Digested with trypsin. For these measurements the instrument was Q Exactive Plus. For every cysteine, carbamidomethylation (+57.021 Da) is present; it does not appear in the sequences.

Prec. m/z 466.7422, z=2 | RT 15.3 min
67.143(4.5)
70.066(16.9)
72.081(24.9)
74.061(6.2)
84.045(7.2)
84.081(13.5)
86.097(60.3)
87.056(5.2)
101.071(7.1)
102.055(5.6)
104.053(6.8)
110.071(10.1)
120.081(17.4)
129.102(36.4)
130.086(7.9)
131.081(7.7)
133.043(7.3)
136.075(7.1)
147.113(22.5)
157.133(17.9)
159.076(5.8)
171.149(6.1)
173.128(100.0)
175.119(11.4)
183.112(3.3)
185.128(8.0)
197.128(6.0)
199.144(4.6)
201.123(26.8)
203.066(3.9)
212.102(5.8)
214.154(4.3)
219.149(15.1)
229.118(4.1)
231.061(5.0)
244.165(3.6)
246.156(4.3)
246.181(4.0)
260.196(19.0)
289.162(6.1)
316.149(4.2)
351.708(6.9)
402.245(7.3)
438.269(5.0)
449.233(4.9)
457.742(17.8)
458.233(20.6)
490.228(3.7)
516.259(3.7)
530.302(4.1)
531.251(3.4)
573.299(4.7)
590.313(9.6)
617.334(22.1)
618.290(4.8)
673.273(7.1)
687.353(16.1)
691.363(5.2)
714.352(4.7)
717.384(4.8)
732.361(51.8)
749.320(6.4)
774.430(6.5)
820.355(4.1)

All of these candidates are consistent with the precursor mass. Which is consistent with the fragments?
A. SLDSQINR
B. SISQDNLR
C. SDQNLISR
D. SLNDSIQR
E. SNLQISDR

Candidate A.

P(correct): 0.99
Peak annotations: 173.128 -> a2, 86.097 -> immonium L/I, 732.361 -> y6, 201.123 -> b2, 617.334 -> y5, 458.233 -> prec-17^2+, 457.742 -> prec-18^2+, 175.119 -> y1, 402.245 -> y3, 84.045 -> immonium Q-17, 101.071 -> immonium Q, 289.162 -> y2, 87.056 -> immonium N, 714.352 -> y6-18, 316.149 -> b3, 530.302 -> y4, 229.118 -> int LD, 203.066 -> int DS, 183.112 -> b2-18